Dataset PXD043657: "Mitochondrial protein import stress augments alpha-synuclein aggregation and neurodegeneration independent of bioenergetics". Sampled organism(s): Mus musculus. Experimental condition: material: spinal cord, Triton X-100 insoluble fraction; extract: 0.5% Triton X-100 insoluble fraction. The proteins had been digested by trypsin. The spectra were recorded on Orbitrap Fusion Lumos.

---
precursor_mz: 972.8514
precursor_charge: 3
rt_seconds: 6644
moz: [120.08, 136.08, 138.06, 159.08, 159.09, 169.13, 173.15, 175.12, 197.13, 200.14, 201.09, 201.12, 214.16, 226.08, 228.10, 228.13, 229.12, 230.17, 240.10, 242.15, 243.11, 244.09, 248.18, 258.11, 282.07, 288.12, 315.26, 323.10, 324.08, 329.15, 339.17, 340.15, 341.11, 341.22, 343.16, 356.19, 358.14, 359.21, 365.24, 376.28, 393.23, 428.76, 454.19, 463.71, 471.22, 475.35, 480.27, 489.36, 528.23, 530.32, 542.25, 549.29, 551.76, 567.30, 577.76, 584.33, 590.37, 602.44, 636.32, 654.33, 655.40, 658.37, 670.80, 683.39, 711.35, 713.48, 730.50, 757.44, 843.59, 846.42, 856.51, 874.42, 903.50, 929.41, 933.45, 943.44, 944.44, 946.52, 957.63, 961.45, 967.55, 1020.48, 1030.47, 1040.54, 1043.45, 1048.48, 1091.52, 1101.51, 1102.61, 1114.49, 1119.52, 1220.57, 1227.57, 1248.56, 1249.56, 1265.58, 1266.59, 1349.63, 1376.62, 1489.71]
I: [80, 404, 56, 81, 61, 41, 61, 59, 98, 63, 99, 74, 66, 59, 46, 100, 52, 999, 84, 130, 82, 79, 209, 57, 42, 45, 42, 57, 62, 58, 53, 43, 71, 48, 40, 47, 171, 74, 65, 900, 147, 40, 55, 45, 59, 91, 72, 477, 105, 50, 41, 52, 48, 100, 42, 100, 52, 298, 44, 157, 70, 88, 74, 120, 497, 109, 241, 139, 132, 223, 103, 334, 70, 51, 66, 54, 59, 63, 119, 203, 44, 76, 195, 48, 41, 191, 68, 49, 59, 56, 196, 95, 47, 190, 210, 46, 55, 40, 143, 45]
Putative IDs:
* [TMT6plex]-YSSSGYSSAEQINQDLNIQLLK[TMT6plex]: very high
Bond coverage: 18 of 21
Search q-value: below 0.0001
Protein: Protein FAM219A (Fam219a, Q9D772)
Taxon: Mus musculus
Order taken from the database: N13-L16
Annotation:
- immonium Y, 136.08
- internal SA, 159.08
- internal IN-CO, 200.14
- internal AE, 201.09
- internal DL-CO, 201.12
- internal QI-CO, 214.16
- internal IN, 228.13
- internal DL, 229.12
- tag ion, 230.17
- internal EQ-H2O, 240.10
- internal QI, 242.15
- internal NQ, 243.11
- internal QD, 244.09
- internal EQ, 258.11
- internal SAE, 288.12
- internal AEQ, 329.15
- internal LNI, 341.22
- internal DLN, 343.16
- internal QIN, 356.19
- internal NQD, 358.14
- a1, 365.24
- y1, 376.28
- b1, 393.23
- internal INQD, 471.22
- b2, 480.27
- y2, 489.36
- b3-H2O, 549.29
- b3, 567.30
- y3, 602.44
- b4-H2O, 636.32
- b4, 654.33
- b5, 711.35
- y4-NH3, 713.48
- y4, 730.50
- y5, 843.59
- a6, 846.42
- b6, 874.42
- a7, 933.45
- b7-H2O, 943.44
- b7-H2O isotope, 944.44
- y6, 957.63
- b7, 961.45
- a8, 1020.48
- b8-H2O, 1030.47
- b8, 1048.48
- a9, 1091.52
- b9-H2O, 1101.51
- b9, 1119.52
- a10, 1220.57
- b10, 1248.56
- b10 isotope, 1249.56
- b11, 1376.62
- b12, 1489.71